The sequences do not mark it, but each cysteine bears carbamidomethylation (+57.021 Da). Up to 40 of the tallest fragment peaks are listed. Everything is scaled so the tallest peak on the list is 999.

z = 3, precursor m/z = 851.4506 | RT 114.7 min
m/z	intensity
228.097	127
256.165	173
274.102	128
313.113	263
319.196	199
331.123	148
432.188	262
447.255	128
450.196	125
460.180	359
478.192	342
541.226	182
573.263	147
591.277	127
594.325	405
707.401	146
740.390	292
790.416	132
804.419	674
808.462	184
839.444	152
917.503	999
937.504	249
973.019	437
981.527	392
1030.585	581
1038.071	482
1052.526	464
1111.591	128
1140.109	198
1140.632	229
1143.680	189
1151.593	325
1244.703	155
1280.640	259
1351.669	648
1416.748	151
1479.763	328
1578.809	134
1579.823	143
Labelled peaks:
319.196: y3
447.255: y4
594.325: y5
707.401: y6
808.462: y7
937.504: y8
1052.526: y9
1151.593: y10
1280.640: y11
1351.669: y12
1479.763: y13
740.390: y13++
1578.809: y14
839.444: y15++
917.503: y17++
981.527: y18++
1038.071: y19++
1111.591: y20++
1140.109: y21++
274.102: b3
331.123: b4
478.192: b5
591.277: b6
973.019: y18-NH3++
313.113: b4-H2O
460.180: b5-H2O
573.263: b6-H2O
450.196: a5
256.165: int GVV
1579.823: y14 13C
Possible sequences:
* DGTGFIQGVVVKAEVDETIFQTAK (99%)
Mods: none; Theoretical neutral mass: 2551.3170 Da; Explained intensity: 76%; Bond coverage: 18 of 23; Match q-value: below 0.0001; Protein's organism: Bacillus atrophaeus; Observed mass: 2551.330 Da

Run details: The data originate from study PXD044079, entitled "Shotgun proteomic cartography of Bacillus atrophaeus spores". Source organism: Bacillus atrophaeus ATCC 9372. Sample conditions: strain: ATCC 9372; material: spores; extract: SDS-PAGE single band, trypsin digest. Digest: trypsin. Tandem mass spectra were obtained on Q Exactive HF.